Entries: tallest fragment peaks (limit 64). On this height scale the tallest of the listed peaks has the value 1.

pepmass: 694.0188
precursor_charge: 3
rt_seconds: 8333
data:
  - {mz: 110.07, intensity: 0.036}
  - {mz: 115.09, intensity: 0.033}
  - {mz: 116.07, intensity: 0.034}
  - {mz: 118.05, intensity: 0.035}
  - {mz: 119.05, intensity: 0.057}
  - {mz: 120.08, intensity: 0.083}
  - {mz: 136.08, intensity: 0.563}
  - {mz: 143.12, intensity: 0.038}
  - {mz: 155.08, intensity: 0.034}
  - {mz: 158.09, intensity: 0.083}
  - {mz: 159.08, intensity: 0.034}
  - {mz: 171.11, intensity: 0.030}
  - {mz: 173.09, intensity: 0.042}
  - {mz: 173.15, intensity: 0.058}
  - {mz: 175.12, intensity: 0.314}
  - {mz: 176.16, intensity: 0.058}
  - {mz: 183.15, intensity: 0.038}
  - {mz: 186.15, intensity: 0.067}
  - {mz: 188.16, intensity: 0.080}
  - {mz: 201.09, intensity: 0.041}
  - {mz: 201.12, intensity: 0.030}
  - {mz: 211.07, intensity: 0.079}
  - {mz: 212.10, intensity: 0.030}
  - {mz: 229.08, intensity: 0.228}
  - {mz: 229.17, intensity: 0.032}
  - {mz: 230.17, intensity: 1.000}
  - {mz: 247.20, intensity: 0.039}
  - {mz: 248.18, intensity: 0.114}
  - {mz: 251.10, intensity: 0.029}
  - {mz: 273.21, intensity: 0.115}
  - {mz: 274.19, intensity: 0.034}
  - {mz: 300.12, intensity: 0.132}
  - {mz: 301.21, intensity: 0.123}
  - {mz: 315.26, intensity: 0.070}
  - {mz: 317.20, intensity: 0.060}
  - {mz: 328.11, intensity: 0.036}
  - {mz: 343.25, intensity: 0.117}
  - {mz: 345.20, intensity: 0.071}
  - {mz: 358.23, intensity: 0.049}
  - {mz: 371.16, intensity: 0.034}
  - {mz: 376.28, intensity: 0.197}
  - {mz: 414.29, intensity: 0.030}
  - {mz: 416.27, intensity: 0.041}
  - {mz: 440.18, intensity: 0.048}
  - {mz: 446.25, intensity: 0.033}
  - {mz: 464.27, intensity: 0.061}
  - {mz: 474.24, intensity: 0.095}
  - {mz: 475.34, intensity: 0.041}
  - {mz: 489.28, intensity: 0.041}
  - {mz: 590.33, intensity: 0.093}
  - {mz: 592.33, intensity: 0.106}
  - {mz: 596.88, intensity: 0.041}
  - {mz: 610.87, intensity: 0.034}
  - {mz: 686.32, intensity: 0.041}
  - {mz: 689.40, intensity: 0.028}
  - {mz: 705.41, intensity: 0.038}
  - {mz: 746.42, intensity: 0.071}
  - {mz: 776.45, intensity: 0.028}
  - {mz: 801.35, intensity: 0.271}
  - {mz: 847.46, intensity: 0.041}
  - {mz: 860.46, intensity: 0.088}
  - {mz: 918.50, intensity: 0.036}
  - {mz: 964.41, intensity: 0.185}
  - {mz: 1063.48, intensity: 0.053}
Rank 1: [+229.1629]-DEPDDYVVATGVTNTVR
How sure: almost certain, 99%
Mods: a TMT 6/10/11-plex tag on the N-terminus | Precursor mass error: +1.1 ppm | Bonds covered: 14 of 16 | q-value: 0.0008 | Order not shown by the fragments: P3-D4, N14-T15
Annotated peaks:
136.08: imm(Y)
158.09: y1-17
175.12: y1
230.17: intact tag
274.19: y2
317.20: a1
328.11: internal-PDD
345.20: b1
446.25: a2
474.24: b2
489.28: y4
590.33: y5
686.32: b4
689.40: y6
746.42: y7
801.35: b5
847.46: y8
918.50: y9
964.41: b6
1063.48: b7

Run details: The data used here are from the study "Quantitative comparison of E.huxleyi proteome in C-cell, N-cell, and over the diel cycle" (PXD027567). The sample was sourced from Emiliania huxleyi. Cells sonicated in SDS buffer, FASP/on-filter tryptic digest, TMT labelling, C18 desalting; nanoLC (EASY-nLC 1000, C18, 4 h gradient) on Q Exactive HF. Proteins were cut into peptides with trypsin. Note that the data were acquired on Q Exactive HF with HCD fragmentation.